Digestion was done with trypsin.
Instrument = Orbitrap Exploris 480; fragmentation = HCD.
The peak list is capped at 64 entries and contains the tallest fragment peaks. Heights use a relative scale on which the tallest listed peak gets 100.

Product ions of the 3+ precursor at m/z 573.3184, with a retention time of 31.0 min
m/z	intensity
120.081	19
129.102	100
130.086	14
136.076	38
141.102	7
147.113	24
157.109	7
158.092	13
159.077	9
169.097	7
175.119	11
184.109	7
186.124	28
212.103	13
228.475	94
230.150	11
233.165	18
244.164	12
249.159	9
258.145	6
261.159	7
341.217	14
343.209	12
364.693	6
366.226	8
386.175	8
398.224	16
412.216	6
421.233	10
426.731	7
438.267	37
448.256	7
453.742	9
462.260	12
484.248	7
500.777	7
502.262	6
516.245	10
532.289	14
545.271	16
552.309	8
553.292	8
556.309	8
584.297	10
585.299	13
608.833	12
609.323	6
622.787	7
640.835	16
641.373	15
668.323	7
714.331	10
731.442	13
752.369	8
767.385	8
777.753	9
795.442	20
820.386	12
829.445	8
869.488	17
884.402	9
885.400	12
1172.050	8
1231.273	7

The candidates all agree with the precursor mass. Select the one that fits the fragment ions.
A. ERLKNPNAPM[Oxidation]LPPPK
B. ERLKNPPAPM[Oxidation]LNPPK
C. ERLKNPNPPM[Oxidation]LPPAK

Selected: A, ERLKNPNAPM[Oxidation]LPPPK. A count of matched b and y ions gives 11 for A, 4 for B and 3 for C.

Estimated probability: 99%
Peak labels: 147.113 y1; 244.164 y2; 341.217 y3; 438.267 y4; 795.442 y7; 398.224 y7 2+; 641.373 b5; 426.731 b7 2+; 462.260 b8 2+; 584.297 b10 2+; 640.835 b11 2+; 129.102 y1-H2O; 130.086 y1-NH3; 731.442 y7-CH4SO; 366.226 y7-CH4SO 2+; 453.742 b8-NH3 2+; 502.262 b9-NH3 2+